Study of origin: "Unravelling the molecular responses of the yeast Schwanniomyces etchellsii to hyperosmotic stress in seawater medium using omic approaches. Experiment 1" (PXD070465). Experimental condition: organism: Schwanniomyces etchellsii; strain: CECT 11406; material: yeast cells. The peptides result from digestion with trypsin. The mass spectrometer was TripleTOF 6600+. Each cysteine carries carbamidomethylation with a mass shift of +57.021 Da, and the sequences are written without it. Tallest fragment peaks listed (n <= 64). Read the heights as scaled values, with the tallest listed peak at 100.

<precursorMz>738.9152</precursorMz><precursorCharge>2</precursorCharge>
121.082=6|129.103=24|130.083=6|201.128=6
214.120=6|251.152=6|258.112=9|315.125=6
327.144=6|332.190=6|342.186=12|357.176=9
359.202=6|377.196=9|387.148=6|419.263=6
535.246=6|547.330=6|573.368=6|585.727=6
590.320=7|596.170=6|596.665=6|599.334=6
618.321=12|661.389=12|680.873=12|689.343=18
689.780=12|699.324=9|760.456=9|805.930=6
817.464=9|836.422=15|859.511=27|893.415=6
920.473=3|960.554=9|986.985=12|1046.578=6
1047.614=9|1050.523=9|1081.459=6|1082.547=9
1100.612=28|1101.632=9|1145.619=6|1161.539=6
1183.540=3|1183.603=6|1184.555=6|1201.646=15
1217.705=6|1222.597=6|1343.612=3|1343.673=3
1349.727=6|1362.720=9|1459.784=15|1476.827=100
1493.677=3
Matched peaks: [(129.103, "y1-H2O+"), (332.190, "y3+"), (359.202, "b3-H2O+"), (817.464, "b7+"), (1100.612, "y11+"), (1145.619, "b11+"), (1201.646, "y12+")]
Sequence: KFTPVLMGSALANK
Confidence in the match: fairly high
Modified residues: none; Molecular formula: C67H113N17O18S; Monoisotopic mass: 1475.8170 Da; Mass error: -0.8 ppm; Explained intensity: 15%; Observed mass: 1475.816 Da